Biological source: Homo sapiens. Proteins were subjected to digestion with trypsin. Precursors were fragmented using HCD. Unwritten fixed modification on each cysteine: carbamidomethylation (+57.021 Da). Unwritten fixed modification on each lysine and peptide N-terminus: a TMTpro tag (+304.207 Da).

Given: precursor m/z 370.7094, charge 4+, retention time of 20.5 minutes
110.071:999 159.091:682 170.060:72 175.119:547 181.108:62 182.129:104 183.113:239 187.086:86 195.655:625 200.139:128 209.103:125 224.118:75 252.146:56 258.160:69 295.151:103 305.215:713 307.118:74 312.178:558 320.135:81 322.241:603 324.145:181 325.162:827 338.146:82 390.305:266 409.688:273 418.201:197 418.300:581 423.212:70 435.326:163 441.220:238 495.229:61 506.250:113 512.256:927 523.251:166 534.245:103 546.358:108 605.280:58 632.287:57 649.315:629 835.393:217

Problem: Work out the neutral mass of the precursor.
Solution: Result 1478.808 Da; calc: (m/z − 1.00728) × 4.

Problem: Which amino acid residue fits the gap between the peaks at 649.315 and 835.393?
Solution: The spacing comes out at 186.078. That corresponds to tryptophan (W), residue mass 186.079.

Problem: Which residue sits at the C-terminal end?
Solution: Arginine, R.

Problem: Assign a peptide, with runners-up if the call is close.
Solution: IQVWHAEHR
Confidence: firm

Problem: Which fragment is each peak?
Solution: 175.119 (y1), 312.178 (y2), 441.220 (y3), 512.256 (y4), 649.315 (y5), 325.162 (y5^2), 835.393 (y6), 418.201 (y6^2), 418.300 (b1), 546.358 (b2), 295.151 (y2-NH3), 423.212 (y3-H2O), 495.229 (y4-NH3), 632.287 (y5-NH3), 409.688 (y6-NH3^2), 523.251 (y8-NH3^2), 390.305 (a1), 181.108 (int(HA-CO)), 209.103 (int(HA)), 320.135 (int(HAE-H2O)), 324.145 (int(WH)), 338.146 (int(HAE)), 110.071 (immonium H), 159.091 (immonium W), 305.215 (cleaved tag)

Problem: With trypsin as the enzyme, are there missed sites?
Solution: No site was missed.

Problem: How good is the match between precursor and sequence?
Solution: The calculated value is m/z 370.7090, and the resulting error is +1.2 ppm.